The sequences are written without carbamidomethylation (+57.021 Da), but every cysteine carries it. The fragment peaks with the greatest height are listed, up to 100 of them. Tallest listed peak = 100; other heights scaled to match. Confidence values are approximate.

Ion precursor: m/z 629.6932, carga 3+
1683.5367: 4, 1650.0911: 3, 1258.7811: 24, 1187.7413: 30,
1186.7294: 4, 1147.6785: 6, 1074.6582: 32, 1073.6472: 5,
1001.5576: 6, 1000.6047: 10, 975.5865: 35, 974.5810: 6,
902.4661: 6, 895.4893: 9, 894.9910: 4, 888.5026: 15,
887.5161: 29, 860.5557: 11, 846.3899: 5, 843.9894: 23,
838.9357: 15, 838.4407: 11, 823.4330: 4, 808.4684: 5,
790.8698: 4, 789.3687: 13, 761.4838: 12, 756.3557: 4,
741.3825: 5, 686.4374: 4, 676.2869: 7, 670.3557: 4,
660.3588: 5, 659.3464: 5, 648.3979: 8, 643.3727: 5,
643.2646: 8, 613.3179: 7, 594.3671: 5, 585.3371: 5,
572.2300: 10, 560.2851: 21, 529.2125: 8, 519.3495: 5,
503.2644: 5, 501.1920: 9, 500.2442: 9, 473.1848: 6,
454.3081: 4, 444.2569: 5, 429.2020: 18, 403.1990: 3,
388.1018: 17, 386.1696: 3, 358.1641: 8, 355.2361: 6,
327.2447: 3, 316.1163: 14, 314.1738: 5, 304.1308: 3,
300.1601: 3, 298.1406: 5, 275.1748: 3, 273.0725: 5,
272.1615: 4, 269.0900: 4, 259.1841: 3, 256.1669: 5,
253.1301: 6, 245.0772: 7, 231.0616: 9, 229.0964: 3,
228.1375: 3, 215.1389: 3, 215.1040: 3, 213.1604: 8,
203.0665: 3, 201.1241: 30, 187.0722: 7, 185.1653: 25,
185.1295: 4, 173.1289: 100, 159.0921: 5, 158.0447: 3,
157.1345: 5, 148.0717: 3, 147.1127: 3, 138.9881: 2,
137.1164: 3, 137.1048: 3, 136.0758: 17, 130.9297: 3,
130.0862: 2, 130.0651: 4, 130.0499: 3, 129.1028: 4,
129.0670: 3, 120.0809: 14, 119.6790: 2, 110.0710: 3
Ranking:
1) SLADELALVDVLEDK[Label:13C(6)15N(2)]LK[Label:13C(6)15N(2)] (99%)
Mods: a heavy SILAC label on K15 and a heavy SILAC label on K17; Formula: C71[13C]12H143N15[15N]4O29; Monoisotopic mass: 1886.0583 Da; Protein match: L-lactate dehydrogenase B chain (LDHB, P07195); Species: Homo sapiens; Observed mass: 1886.058 Da; Residues whose order the peaks leave open: S1-L2, D4-E5, D14-K17
Annotation:
173.13,a2
201.12,b2
272.16,b3
300.16,internal LAD
314.17,internal ELA
316.12,internal ADE
358.16,internal DEL
429.20,internal LADE
519.35,y4
594.37,y10^2+
648.40,y5
686.44,y12^2+
761.48,y6
808.47,y14^2+
843.99,y15^2+
860.56,y7
975.59,y8
1074.66,y9
1187.74,y10
1258.78,y11

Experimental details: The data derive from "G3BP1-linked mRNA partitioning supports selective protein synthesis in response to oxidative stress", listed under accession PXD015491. Source species: Homo sapiens. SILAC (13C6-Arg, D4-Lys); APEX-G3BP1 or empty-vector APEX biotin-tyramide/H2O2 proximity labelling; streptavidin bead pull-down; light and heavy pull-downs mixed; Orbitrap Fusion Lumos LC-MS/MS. Recorded for this sample: strain: PC-3; material: cells; extract: streptavidin pull-down of APEX-biotinylated proteins; silac mix: light empty-vector APEX control and heavy APEX-G3BP1. The proteins underwent trypsin digestion. Setup: Orbitrap Fusion Lumos, HCD.